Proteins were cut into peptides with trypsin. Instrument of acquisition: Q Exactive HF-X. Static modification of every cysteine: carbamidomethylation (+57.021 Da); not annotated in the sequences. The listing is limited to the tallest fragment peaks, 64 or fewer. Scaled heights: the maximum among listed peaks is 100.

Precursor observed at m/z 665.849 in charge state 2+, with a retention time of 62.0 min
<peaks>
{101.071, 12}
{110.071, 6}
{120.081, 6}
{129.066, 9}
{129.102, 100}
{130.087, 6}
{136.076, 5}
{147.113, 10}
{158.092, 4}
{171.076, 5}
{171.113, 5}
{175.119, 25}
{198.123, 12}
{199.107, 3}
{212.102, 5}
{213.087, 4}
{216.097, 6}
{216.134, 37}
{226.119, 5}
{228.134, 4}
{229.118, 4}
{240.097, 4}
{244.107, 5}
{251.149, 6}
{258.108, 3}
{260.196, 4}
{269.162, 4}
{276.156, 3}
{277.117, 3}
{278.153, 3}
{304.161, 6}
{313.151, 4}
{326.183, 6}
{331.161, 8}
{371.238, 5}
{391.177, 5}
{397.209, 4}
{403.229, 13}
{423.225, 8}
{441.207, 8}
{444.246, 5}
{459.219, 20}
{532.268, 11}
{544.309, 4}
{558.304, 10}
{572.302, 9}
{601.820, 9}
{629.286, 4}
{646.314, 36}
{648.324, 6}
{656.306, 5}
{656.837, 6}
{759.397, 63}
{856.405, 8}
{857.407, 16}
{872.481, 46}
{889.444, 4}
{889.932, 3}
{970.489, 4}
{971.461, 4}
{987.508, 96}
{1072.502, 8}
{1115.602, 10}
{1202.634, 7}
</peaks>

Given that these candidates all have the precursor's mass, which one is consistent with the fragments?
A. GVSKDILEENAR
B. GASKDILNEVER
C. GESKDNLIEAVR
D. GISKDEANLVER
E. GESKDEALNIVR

GASKDILNEVER, listed as B. How many b and y ions does each candidate match? 1 for A, 16 for B, 1 for C, 4 for D and 1 for E.

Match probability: 99%
Labelled peaks:
175.119	y1
304.161	y2
403.229	y3
532.268	y4
646.314	y5
759.397	y6
872.481	y7
987.508	y8
1115.602	y9
558.304	y9²⁺
1202.634	y10
601.820	y10²⁺
129.066	b2
216.097	b3
459.219	b5
572.302	b6
158.092	y1-NH3
629.286	y5-NH3
970.489	y8-NH3
326.183	b4-H2O
441.207	b5-H2O
101.071	a2
544.309	a6
198.123	int(SK-H2O)
216.134	int(SK)
228.134	int(LN)
229.118	int(DI)
313.151	int(SKD-H2O)
331.161	int(SKD)
444.246	int(SKDI)